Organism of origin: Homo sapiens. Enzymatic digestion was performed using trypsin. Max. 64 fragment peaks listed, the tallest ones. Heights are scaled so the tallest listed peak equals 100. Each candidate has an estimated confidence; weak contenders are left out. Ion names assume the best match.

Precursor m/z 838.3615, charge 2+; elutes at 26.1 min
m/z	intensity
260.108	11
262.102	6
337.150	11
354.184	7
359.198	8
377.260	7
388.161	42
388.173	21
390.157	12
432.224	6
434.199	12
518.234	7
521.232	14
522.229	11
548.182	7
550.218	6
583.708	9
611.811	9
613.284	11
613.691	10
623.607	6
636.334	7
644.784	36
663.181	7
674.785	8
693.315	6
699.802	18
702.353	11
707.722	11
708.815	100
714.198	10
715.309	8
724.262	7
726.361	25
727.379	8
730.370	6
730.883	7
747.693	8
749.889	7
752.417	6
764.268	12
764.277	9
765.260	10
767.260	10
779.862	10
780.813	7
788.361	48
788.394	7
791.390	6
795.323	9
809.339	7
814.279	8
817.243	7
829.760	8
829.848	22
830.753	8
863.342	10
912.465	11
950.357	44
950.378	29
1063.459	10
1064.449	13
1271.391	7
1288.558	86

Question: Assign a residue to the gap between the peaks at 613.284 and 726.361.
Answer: Peak-to-peak difference 113.077; matches leucine or isoleucine (L/I), residue mass 113.084.

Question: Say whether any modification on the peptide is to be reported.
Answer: Yes, this peptide has phosphorylation on Y9.

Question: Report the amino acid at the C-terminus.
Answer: R, that is, arginine.

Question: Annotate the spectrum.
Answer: y12^2+ 708.82 | y11 1288.56 | y8 950.36 | b3 388.16 | y11^2+ 644.78 | b6 726.36 | precursor-NH3^2+ 829.85 | y12-H2O^2+ 699.80 | y5 521.23 | y4 434.20 | y6 764.27 | b8 912.47 | b2 260.11 | b5 613.28 | y7 863.34 | y9 1063.46

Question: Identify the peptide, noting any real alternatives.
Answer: MQQPQISVY(+79.97)SGSDR
Match probability: 99%
Competing matches: none found